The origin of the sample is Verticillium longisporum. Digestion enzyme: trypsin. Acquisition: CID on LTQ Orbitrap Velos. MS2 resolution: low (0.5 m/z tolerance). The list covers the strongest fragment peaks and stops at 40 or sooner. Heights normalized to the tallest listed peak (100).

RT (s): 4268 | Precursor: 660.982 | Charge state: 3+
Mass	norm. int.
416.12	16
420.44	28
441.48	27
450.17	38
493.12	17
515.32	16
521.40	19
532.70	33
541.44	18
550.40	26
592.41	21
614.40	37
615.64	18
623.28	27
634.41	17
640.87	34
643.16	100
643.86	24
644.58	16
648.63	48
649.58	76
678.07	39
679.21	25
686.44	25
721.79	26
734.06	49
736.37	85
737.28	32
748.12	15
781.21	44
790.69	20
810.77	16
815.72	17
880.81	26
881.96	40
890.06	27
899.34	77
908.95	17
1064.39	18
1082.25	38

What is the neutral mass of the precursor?
1979.924 Da [(m/z − 1.00728) × 3].

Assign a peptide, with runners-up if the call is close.
SDAQLYGFTVYGSATSWK, probability 0.99

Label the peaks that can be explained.
y5 592.41, y7 736.37, y8 899.34, y8++ 450.17, y10++ 550.40, y13++ 734.06, y14++ 790.69, y16++ 890.06, b5 515.32, b6 678.07, b10 1082.25, b11++ 623.28, b15++ 781.21, b10-H2O 1064.39, b10-H2O++ 532.70, b11-H2O++ 614.40, b13-H2O++ 686.44, b14-H2O++ 721.79, b16-H2O++ 815.72, b17-H2O++ 908.95, y7 isotope 737.28

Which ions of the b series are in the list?
b5, b6, b10, b11 and b15.